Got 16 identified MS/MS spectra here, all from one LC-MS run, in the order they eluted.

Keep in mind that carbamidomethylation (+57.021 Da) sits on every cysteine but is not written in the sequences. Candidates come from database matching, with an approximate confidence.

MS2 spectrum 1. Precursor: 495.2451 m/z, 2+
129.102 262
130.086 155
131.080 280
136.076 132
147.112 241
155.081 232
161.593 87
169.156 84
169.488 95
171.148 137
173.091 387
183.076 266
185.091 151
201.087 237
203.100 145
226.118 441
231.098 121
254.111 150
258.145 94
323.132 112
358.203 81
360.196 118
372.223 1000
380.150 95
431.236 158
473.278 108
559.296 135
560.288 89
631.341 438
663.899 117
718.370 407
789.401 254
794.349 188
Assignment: EAASGTTPQK
Posterior probability: 0.99
Modified residues: none | Monoisotopic mass: 988.4825 Da | Measured neutral mass: 988.476 Da
Fragment annotation: 129.102 is y1-H2O, 130.086 is y1-NH3, 147.112 is y1, 173.091 is a2, 183.076 is b2-H2O, 185.091 is internal TT-H2O, 201.087 is b2, 203.100 is internal TT, 226.118 is internal PQ, 254.111 is b3-H2O, 258.145 is y2-NH3, 372.223 is y3, 473.278 is y4, 631.341 is y6, 718.370 is y7, 789.401 is y8

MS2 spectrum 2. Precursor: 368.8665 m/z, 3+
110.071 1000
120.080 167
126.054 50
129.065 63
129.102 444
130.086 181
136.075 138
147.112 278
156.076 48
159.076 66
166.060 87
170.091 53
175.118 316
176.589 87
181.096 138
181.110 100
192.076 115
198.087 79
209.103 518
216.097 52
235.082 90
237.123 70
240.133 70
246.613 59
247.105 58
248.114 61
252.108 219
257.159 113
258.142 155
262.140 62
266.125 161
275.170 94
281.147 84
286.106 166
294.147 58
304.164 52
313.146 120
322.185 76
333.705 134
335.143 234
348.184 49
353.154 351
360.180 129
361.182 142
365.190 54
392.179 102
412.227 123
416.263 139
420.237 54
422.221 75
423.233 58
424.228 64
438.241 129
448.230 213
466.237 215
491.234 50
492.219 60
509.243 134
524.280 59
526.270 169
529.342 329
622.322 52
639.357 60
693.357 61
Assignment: HAGSLLNHQK
Posterior probability: 0.99
Modified residues: none | Monoisotopic mass: 1103.5836 Da | Measured neutral mass: 1103.578 Da
Fragment annotation: 110.071 is imm(H), 129.065 is internal AG, 129.102 is y1-H2O, 130.086 is y1-NH3, 147.112 is y1, 181.110 is a2, 198.087 is internal AGS-H2O, 209.103 is b2, 216.097 is internal AGS, 248.114 is b3-H2O, 252.108 is internal NH, 257.159 is y2-H2O, 258.142 is y2-NH3, 266.125 is b3, 275.170 is y2, 335.143 is b4-H2O, 353.154 is b4, 365.190 is internal LNH, 412.227 is y3, 420.237 is y7(2+), 438.241 is a5, 448.230 is b5-H2O, 466.237 is b5, 509.243 is y4-NH3, 526.270 is y4, 622.322 is y5-NH3, 639.357 is y5, 693.357 is b7

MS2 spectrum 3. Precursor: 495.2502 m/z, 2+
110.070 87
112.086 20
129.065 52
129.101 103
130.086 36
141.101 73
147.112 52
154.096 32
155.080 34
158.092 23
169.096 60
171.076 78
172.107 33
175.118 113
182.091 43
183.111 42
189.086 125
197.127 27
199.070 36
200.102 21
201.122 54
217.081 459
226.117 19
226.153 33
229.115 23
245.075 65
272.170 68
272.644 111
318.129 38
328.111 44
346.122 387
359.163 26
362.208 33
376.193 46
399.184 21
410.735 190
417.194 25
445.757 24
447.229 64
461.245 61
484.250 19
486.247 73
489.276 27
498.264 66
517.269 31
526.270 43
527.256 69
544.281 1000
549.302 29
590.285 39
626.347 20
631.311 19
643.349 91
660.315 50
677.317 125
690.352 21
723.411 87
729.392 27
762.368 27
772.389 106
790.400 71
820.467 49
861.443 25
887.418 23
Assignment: QALSESQAR
Posterior probability: 0.90
Modified residues: none | Monoisotopic mass: 988.4938 Da | Measured neutral mass: 988.486 Da
Fragment annotation: 112.086 is imm(R-NH3), 158.092 is y1-NH3, 172.107 is a2, 175.118 is y1, 182.091 is b2-H2O, 200.102 is b2, 461.245 is y4, 486.247 is parent-H2O(2+), 590.285 is y5, 677.317 is y6, 772.389 is y7-H2O, 790.400 is y7, 861.443 is y8

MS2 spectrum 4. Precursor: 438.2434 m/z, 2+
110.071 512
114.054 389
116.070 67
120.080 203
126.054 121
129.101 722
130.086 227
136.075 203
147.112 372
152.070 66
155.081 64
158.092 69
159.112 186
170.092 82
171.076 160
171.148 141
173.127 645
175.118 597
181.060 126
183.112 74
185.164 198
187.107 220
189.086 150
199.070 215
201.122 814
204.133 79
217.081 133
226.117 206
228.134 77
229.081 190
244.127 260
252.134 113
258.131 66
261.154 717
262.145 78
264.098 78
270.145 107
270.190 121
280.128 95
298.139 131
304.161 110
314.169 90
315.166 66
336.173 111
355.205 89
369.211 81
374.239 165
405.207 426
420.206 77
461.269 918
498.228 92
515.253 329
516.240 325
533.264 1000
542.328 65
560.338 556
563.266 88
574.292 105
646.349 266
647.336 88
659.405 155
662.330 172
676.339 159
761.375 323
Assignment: ESVVSINK
Posterior probability: 0.99
Modified residues: none | Monoisotopic mass: 874.4760 Da | Measured neutral mass: 874.472 Da
Fragment annotation: 129.101 is y1-H2O, 130.086 is y1-NH3, 147.112 is y1, 189.086 is a2, 199.070 is b2-H2O, 217.081 is b2, 244.127 is y2-NH3, 261.154 is y2, 298.139 is b3-H2O, 315.166 is internal SIN, 374.239 is y3, 461.269 is y4, 542.328 is y5-H2O, 560.338 is y5, 659.405 is y6

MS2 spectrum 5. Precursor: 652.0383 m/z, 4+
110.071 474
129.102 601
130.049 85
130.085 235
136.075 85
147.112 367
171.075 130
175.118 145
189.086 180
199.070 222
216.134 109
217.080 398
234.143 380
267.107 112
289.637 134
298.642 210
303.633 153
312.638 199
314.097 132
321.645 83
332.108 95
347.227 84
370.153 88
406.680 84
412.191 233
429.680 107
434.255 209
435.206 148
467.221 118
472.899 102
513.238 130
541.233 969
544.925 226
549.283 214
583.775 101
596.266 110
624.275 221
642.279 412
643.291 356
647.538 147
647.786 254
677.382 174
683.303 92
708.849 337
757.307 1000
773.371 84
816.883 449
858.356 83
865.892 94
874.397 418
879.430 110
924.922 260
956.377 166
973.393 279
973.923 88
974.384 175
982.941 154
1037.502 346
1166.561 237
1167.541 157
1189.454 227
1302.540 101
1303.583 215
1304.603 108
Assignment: (pyro)-QRGSETDTDSEIHESASDKDSLSK
Posterior probability: 0.99
Modified residues: cyclisation to pyroglutamate on the N-terminus | Monoisotopic mass: 2604.1423 Da | Measured neutral mass: 2604.124 Da
Fragment annotation: 110.071 is imm(H), 129.102 is y1-H2O, 130.085 is y1-NH3, 147.112 is y1, 189.086 is internal SE-CO, 199.070 is internal SE-H2O, 216.134 is y2-H2O, 217.080 is internal SE, 234.143 is y2, 267.107 is internal HE, 312.638 is b6-H2O(2+), 314.097 is internal DTD-H2O, 321.645 is b6(2+), 332.108 is internal DTD, 347.227 is y3, 370.153 is b7-H2O(2+), 412.191 is b4, 429.680 is b8(2+), 434.255 is y4, 435.206 is y12(3+), 467.221 is y9-NH3(2+), 472.899 is y13(3+), 513.238 is a5, 541.233 is b5, 544.925 is y15(3+), 549.283 is y5, 583.775 is y11(2+), 624.275 is b6-H2O, 642.279 is b6, 643.291 is y12-H2O(2+), 647.538 is parent-H2O(4+), 647.786 is parent-NH3(4+), 677.382 is y6, 708.849 is y13(2+), 757.307 is b7, 773.371 is y14(2+), 816.883 is y15(2+), 858.356 is b8, 865.892 is y16-NH3(2+), 874.397 is y16(2+), 879.430 is y8, 924.922 is y17(2+), 956.377 is b18-NH3(2+), 973.393 is b9, 973.923 is y18-NH3(2+), 1037.502 is y10, 1166.561 is y11, 1189.454 is b11, 1302.540 is b12

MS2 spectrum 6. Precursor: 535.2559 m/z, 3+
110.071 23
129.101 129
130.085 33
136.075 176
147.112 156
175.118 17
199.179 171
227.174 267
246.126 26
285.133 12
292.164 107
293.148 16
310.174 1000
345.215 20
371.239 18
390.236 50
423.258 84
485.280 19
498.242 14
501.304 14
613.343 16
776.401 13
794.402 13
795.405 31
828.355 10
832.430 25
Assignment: HFNVNTDYQNPVR
Posterior probability: 0.90
Modified residues: none | Monoisotopic mass: 1602.7539 Da | Measured neutral mass: 1602.746 Da
Fragment annotation: 110.071 is imm(H), 136.075 is imm(Y), 175.118 is y1, 285.133 is b2, 371.239 is y3, 485.280 is y4, 498.242 is b4, 613.343 is y5, 776.401 is y6, 828.355 is b7

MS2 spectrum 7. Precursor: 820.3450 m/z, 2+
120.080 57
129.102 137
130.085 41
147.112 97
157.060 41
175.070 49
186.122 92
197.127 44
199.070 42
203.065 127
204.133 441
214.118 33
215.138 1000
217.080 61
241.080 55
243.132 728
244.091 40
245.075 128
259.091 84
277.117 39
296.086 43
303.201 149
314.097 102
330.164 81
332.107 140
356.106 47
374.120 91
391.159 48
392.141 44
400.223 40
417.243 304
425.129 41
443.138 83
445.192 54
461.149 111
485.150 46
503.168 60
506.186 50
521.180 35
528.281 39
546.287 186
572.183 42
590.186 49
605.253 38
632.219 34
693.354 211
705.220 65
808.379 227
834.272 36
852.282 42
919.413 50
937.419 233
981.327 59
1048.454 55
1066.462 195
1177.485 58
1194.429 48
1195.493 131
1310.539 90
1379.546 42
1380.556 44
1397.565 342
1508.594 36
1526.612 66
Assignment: IESDEEEDFENVGK
Posterior probability: 0.99
Modified residues: none | Monoisotopic mass: 1638.6897 Da | Measured neutral mass: 1638.675 Da
Fragment annotation: 120.080 is imm(F), 129.102 is y1-H2O, 130.085 is y1-NH3, 147.112 is y1, 175.070 is internal SD-CO, 186.122 is y2-H2O, 199.070 is internal ES-H2O, 203.065 is internal SD, 204.133 is y2, 214.118 is internal NV, 215.138 is a2, 217.080 is internal ES, 241.080 is internal EE-H2O, 243.132 is b2, 244.091 is internal EN, 245.075 is internal DE, 259.091 is internal EE, 277.117 is internal FE, 303.201 is y3, 314.097 is internal ESD-H2O, 330.164 is b3, 332.107 is internal ESD, 356.106 is internal DEE-H2O, 374.120 is internal DEE, 391.159 is internal FEN, 392.141 is internal EDF, 417.243 is y4, 445.192 is b4, 461.149 is internal ESDE, 506.186 is internal DFEN, 546.287 is y5, 693.354 is y6, 808.379 is y7, 919.413 is y8-H2O, 937.419 is y8, 1048.454 is y9-H2O, 1066.462 is y9, 1177.485 is y10-H2O, 1310.539 is y11, 1379.546 is y12-H2O, 1380.556 is y12-H2O+i, 1397.565 is y12, 1508.594 is y13-H2O, 1526.612 is y13

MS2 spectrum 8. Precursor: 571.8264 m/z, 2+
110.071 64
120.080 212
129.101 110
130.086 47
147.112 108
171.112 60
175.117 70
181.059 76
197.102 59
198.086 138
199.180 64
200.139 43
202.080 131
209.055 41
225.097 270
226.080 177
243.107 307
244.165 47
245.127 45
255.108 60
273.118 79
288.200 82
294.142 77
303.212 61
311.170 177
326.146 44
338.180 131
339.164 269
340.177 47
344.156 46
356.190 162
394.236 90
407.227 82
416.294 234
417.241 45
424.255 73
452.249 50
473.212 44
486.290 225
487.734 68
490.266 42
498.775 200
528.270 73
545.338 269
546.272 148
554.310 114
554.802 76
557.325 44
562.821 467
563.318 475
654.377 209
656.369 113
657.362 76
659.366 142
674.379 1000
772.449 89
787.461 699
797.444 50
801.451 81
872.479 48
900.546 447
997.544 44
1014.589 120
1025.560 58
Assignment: QNLIEELRK
Posterior probability: 0.99
Modified residues: none | Monoisotopic mass: 1141.6455 Da | Measured neutral mass: 1141.638 Da
Fragment annotation: 129.101 is y1-H2O, 130.086 is y1-NH3, 147.112 is y1, 225.097 is b2-H2O, 226.080 is b2-NH3, 243.107 is b2, 303.212 is y2, 338.180 is b3-H2O, 339.164 is b3-NH3, 356.190 is b3, 394.236 is y6(2+), 416.294 is y3, 452.249 is b4-NH3, 490.266 is b8-NH3(2+), 498.775 is b8(2+), 545.338 is y4, 562.821 is parent-H2O(2+), 563.318 is parent-NH3(2+), 656.369 is y5-H2O, 674.379 is y5, 787.461 is y6, 900.546 is y7, 1014.589 is y8

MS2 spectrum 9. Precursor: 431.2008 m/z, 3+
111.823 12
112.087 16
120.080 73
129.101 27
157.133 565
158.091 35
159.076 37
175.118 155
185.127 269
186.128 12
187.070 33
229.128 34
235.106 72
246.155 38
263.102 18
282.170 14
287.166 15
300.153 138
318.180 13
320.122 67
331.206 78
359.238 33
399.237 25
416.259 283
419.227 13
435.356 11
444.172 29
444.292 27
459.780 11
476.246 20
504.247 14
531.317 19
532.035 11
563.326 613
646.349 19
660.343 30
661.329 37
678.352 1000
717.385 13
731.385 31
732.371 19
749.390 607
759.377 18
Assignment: DAQEMADSLGVR
Posterior probability: 0.90
Modified residues: none | Monoisotopic mass: 1290.5874 Da | Measured neutral mass: 1290.581 Da
Fragment annotation: 112.087 is imm(R-NH3), 158.091 is y1-NH3, 159.076 is a2, 175.118 is y1, 187.070 is b2, 331.206 is y3, 444.172 is b4, 444.292 is y4, 531.317 is y5, 646.349 is y6, 717.385 is y7

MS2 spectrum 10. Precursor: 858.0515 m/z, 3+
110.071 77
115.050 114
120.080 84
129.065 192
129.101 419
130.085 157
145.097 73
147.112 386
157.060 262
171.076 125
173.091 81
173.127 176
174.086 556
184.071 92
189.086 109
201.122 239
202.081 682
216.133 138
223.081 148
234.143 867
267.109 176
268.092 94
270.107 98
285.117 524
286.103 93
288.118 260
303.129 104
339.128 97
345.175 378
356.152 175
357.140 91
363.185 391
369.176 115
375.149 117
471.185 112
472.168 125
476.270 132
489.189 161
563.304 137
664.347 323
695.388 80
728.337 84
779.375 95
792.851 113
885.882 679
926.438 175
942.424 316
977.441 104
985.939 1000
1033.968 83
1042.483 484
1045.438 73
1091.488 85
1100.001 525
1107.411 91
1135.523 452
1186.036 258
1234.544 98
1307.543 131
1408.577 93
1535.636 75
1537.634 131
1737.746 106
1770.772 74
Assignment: NSTADISIGEEEREDFDTSIESK
Posterior probability: 0.99
Modified residues: none | Monoisotopic mass: 2571.1460 Da | Measured neutral mass: 2571.133 Da
Fragment annotation: 120.080 is imm(F), 129.101 is y1-H2O, 130.085 is y1-NH3, 147.112 is y1, 171.076 is internal ST-H2O, 173.091 is y3-H2O(2+), 173.127 is internal IS-CO, 174.086 is a2, 184.071 is b2-H2O, 189.086 is internal ST, 201.122 is internal IS, 202.081 is b2, 216.133 is y2-H2O, 234.143 is y2, 270.107 is internal TAD-H2O, 285.117 is b3-H2O, 286.103 is b3-NH3, 288.118 is internal TAD, 303.129 is b3, 345.175 is y3-H2O, 356.152 is b4-H2O, 357.140 is b4-NH3, 363.185 is y3, 375.149 is internal STAD, 471.185 is b5-H2O, 472.168 is b5-NH3, 476.270 is y4, 489.189 is b5, 563.304 is y5, 664.347 is y6, 728.337 is y12(2+), 779.375 is y7, 792.851 is y13(2+), 885.882 is y15(2+), 926.438 is y8, 942.424 is y16(2+), 985.939 is y17(2+), 1033.968 is y18-NH3(2+), 1042.483 is y18(2+), 1091.488 is y19-NH3(2+), 1100.001 is y19(2+), 1135.523 is y20(2+), 1186.036 is y21(2+), 1770.772 is y15

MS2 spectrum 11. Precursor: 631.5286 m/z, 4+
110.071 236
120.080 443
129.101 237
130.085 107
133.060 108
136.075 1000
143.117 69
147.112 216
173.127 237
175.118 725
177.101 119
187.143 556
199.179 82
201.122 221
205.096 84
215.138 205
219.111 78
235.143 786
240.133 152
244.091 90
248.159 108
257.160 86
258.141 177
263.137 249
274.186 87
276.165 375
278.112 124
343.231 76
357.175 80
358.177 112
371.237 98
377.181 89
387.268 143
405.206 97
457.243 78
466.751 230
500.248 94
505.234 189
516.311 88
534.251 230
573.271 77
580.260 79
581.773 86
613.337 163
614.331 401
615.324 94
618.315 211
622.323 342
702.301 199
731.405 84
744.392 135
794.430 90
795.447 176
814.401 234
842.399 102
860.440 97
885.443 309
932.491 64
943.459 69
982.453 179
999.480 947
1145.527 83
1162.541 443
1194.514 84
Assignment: KREEGSDIEDEDMEELLNDTR
Posterior probability: 0.90
Modified residues: none | Monoisotopic mass: 2522.1079 Da | Measured neutral mass: 2522.085 Da
Fragment annotation: 175.118 is y1, 263.137 is b4-H2O(2+), 276.165 is y2, 505.234 is y4, 580.260 is b10(2+), 618.315 is y5, 702.301 is b12(2+), 731.405 is y6, 860.440 is y7

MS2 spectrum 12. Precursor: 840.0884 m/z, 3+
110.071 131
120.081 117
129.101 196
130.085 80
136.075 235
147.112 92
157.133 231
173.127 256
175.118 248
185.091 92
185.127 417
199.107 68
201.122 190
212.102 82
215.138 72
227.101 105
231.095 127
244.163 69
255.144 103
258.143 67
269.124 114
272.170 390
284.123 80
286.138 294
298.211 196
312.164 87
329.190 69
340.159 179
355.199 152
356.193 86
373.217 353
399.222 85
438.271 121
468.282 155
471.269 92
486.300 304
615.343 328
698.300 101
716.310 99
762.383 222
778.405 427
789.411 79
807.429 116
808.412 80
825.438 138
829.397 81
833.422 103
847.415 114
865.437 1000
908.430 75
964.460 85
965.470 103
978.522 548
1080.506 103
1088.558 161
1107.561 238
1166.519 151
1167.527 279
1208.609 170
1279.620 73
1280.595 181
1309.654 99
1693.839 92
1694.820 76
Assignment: ALLSTPNGAPEGTTTEISYEITPR
Posterior probability: 0.99
Modified residues: none | Monoisotopic mass: 2517.2599 Da | Measured neutral mass: 2517.243 Da
Fragment annotation: 136.075 is imm(Y), 157.133 is a2, 173.127 is internal LS-CO, 175.118 is y1, 185.127 is b2, 199.107 is internal TP, 201.122 is internal LS, 212.102 is internal PN, 215.138 is internal IT, 227.101 is internal PE, 231.095 is internal TE, 255.144 is y2-NH3, 269.124 is internal PNG, 272.170 is y2, 284.123 is internal PEG, 286.138 is internal STP, 298.211 is b3, 340.159 is internal PNGA, 356.193 is y3-NH3, 373.217 is y3, 399.222 is internal LSTP, 468.282 is b5-H2O, 486.300 is y4, 615.343 is y5, 778.405 is y6, 807.429 is b9-H2O, 808.412 is b9-NH3, 825.438 is b9, 847.415 is y15(2+), 865.437 is y7, 978.522 is y8, 1107.561 is y9, 1208.609 is y10, 1309.654 is y11

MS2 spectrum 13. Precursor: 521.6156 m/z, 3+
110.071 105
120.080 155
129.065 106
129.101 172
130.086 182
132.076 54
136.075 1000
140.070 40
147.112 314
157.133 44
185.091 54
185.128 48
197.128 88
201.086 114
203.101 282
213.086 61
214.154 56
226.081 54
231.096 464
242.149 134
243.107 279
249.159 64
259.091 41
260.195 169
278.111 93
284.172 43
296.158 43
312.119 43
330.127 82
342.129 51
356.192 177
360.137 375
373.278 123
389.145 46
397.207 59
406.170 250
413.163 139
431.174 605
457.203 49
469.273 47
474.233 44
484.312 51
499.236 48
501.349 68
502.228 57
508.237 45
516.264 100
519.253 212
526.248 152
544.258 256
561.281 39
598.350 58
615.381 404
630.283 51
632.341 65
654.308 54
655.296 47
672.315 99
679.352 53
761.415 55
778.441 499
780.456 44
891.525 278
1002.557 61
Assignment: TEEALQLYNQIIK
Posterior probability: 0.99
Modified residues: none | Monoisotopic mass: 1561.8352 Da | Measured neutral mass: 1561.825 Da
Fragment annotation: 129.101 is y1-H2O, 130.086 is y1-NH3, 136.075 is imm(Y), 147.112 is y1, 157.133 is internal AL-CO, 185.128 is internal AL, 201.086 is internal EA, 203.101 is a2, 213.086 is b2-H2O, 214.154 is internal LQ-CO, 231.096 is b2, 242.149 is internal LQ, 243.107 is internal NQ, 259.091 is internal EE, 260.195 is y2, 278.111 is internal YN, 312.119 is internal EEA-H2O, 330.127 is internal EEA, 342.129 is b3-H2O, 356.192 is internal NQI, 360.137 is b3, 373.278 is y3, 406.170 is internal YNQ, 413.163 is b4-H2O, 431.174 is b4, 469.273 is internal NQII, 484.312 is y4-NH3, 516.264 is a5, 519.253 is internal QLYN, 526.248 is b5-H2O, 544.258 is b5, 598.350 is y5-NH3, 615.381 is y5, 654.308 is b6-H2O, 672.315 is b6, 761.415 is y6-NH3, 778.441 is y6, 891.525 is y7, 1002.557 is y8-NH3

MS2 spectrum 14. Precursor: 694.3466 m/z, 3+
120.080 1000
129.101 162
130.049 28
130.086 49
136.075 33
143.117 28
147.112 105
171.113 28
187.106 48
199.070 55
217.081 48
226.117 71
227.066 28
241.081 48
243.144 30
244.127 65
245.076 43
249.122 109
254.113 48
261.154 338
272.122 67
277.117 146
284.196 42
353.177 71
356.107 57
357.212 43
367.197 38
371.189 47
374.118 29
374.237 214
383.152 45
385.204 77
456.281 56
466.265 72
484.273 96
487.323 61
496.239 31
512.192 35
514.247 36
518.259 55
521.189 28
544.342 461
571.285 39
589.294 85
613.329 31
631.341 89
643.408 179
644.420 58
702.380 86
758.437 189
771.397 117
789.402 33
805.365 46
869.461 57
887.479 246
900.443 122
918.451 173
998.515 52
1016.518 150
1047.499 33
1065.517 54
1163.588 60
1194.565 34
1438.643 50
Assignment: LPSSVFASEFEEDVGLLNK
Posterior probability: 0.99
Modified residues: none | Monoisotopic mass: 2080.0365 Da | Measured neutral mass: 2080.018 Da
Fragment annotation: 120.080 is imm(F), 129.101 is y1-H2O, 130.086 is y1-NH3, 143.117 is internal GL-CO, 147.112 is y1, 171.113 is internal GL, 187.106 is internal SV, 199.070 is internal SE-H2O, 217.081 is internal SE, 227.066 is internal ED-H2O, 243.144 is y2-H2O, 244.127 is y2-NH3, 245.076 is internal ED, 249.122 is internal EF-CO, 254.113 is internal PSS-H2O, 261.154 is y2, 272.122 is internal PSS, 277.117 is internal EF, 284.196 is internal GLL, 356.107 is internal EED-H2O, 357.212 is y3-NH3, 367.197 is b4-H2O, 371.189 is internal PSSV, 374.118 is internal EED, 374.237 is y3, 385.204 is b4, 456.281 is a5, 466.265 is b5-H2O, 484.273 is b5, 487.323 is y4, 518.259 is internal PSSVF, 544.342 is y5, 589.294 is internal PSSVFA, 613.329 is b6-H2O, 631.341 is b6, 643.408 is y6, 702.380 is b7, 758.437 is y7, 771.397 is b8-H2O, 789.402 is b8, 869.461 is y8-H2O, 887.479 is y8, 900.443 is b9-H2O, 918.451 is b9, 998.515 is y9-H2O, 1016.518 is y9, 1047.499 is b10-H2O, 1065.517 is b10, 1163.588 is y10, 1194.565 is b11, 1438.643 is b13

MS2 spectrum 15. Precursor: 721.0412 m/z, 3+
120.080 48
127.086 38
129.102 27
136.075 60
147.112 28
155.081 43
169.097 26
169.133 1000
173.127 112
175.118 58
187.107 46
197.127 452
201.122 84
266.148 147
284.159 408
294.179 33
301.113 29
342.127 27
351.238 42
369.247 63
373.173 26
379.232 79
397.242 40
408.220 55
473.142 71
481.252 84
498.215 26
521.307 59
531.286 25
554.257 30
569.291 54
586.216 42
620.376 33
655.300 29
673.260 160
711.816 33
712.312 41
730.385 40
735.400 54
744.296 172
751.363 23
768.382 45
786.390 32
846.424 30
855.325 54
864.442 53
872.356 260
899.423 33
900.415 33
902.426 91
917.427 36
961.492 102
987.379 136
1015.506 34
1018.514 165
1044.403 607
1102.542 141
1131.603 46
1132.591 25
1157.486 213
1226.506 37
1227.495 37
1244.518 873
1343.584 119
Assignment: ATNEGLSLMLIGPEDVINFK
Posterior probability: 0.90
Modified residues: none | Monoisotopic mass: 2160.1137 Da | Measured neutral mass: 2160.102 Da
Fragment annotation: 120.080 is imm(F), 129.102 is y1-H2O, 147.112 is y1, 155.081 is b2-H2O, 294.179 is y2, 408.220 is y3, 481.252 is y8(2+), 521.307 is y4, 620.376 is y5, 655.300 is b7-H2O, 735.400 is y6, 768.382 is b8-H2O, 786.390 is b8, 846.424 is y7-H2O, 864.442 is y7, 899.423 is b9-H2O, 900.415 is b9-NH3, 917.427 is b9, 961.492 is y8, 1018.514 is y9, 1131.603 is y10

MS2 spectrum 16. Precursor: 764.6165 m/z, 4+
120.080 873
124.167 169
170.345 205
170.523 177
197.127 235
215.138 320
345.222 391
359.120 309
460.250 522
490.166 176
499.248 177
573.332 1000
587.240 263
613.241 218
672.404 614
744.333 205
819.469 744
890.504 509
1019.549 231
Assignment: EISFDTM(ox)QQELQIGADDVEAFVIDAVR
Posterior probability: 0.90
Modified residues: oxidation on M7 | Monoisotopic mass: 3054.4492 Da | Measured neutral mass: 3054.437 Da
Fragment annotation: 120.080 is imm(F), 215.138 is a2, 345.222 is y3, 359.120 is internal GADD, 460.250 is y4, 499.248 is internal QQEL, 573.332 is y5, 672.404 is y6, 819.469 is y7, 890.504 is y8, 1019.549 is y9

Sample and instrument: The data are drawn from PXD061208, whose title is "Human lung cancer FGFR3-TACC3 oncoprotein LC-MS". The sample under study is from Homo sapiens. The sample: strain: A549; material: cell lysate immunoprecipitate; extract: anti-FLAG immunoprecipitation. Proteins were proteolysed with trypsin. Fragmentation: HCD; instrument: Orbitrap Exploris 480.